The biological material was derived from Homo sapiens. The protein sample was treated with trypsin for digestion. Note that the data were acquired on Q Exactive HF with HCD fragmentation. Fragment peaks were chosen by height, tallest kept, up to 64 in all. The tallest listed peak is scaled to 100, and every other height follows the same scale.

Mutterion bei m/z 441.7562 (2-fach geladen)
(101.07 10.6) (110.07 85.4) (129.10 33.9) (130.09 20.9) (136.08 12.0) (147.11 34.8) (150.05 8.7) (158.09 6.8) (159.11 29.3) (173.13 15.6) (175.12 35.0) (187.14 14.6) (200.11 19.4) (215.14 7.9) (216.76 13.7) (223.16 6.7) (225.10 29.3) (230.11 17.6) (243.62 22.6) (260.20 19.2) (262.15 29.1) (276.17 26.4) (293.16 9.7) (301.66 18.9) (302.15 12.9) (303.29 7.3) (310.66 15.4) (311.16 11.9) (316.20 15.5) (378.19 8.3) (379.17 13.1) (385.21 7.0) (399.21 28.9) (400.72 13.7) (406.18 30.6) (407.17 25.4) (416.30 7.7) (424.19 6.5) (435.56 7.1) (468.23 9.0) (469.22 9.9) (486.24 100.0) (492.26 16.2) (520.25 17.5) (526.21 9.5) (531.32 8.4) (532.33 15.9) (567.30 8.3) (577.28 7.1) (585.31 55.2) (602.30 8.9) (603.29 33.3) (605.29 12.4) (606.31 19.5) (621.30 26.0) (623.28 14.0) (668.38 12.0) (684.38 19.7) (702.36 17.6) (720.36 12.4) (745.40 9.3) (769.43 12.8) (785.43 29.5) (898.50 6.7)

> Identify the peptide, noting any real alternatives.
ITAHEALK [98%]

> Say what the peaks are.
147.11 y1, 260.20 y2, 668.38 y6, 769.43 y7, 385.21 y7(2+), 215.14 b2, 129.10 y1-18, 130.09 y1-17, 605.29 b6-18, 187.14 a2, 110.07 imm(H)

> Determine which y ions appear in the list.
y1, y2, y6 and y7.

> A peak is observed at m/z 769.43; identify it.
Peak at m/z 769.43, assigned y7: the last 7 residues (TAHEALK), charge 1+.

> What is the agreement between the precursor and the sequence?
Compared with the calculated m/z (441.7558), the error amounts to +0.9 ppm.